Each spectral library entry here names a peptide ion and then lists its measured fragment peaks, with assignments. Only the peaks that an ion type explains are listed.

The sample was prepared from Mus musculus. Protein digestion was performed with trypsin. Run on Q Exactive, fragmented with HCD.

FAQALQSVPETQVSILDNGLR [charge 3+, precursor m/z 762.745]
157.134; 63 (int(AL-CO)) | 175.119; 69 (y1)
185.129; 80 (int(AL)) | 199.109; 85 (int(PE-CO))
200.104; 75 (int(AQ)) | 227.103; 266 (int(PE))
230.077; 65 (int(DN)) | 230.114; 77 (int(TQ))
347.169; 56 (b3) | 456.210; 114 (int(PETQ))
459.269; 286 (y4) | 531.296; 123 (b5)
555.276; 79 (int(PETQV)) | 574.293; 293 (y5)
687.383; 460 (y6) | 712.375; 137 (y13-H2O²⁺)
800.466; 284 (y7) | 827.437; 82 (b8-H2O)
845.449; 98 (b8) | 887.498; 999 (y8)
986.551; 426 (y9)
Probability correct: 99%